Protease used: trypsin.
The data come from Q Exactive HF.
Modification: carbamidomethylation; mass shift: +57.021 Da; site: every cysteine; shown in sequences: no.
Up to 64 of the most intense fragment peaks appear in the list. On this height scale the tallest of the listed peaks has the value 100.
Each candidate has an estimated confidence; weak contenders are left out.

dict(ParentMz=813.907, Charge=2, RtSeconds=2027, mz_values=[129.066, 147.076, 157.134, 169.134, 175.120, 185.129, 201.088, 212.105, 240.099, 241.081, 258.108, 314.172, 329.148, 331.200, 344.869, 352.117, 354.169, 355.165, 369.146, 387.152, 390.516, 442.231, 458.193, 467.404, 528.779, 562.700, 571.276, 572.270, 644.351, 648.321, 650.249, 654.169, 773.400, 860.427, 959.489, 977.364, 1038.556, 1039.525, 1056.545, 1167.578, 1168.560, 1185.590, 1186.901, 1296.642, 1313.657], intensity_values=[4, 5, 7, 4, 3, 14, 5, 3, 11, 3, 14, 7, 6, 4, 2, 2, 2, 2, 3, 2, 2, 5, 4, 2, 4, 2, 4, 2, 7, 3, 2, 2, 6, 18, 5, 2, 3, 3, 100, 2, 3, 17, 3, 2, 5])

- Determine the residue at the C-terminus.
  R = arginine.

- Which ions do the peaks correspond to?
  a2 157.134; y1 175.120; b2 185.129; int. AE 201.088; int. EQ-H2O 240.099; int. EQ 258.108; b3 314.172; int. AEQ 329.148; int. QEP 355.165; int. EQE 387.152; b4 442.231; int. AEQE 458.193; y10^2 528.779; b5 571.276; y6 644.351; y12-H2O^2 648.321; y7 773.400; y8 860.427; y9 959.489; y10-NH3 1039.525; y10 1056.545; y11-H2O 1167.578; b11 1168.560; y11 1185.590; y12 1313.657

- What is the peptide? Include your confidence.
  LAEQEPVSENANGLR
Conf.: almost certain

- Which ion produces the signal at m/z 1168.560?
  The ion b11 gives the peak at m/z 1168.560; it corresponds to the first 11 residues (LAEQEPVSENA), charge 1+.

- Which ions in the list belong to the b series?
  b2, b3, b4, b5 and b11.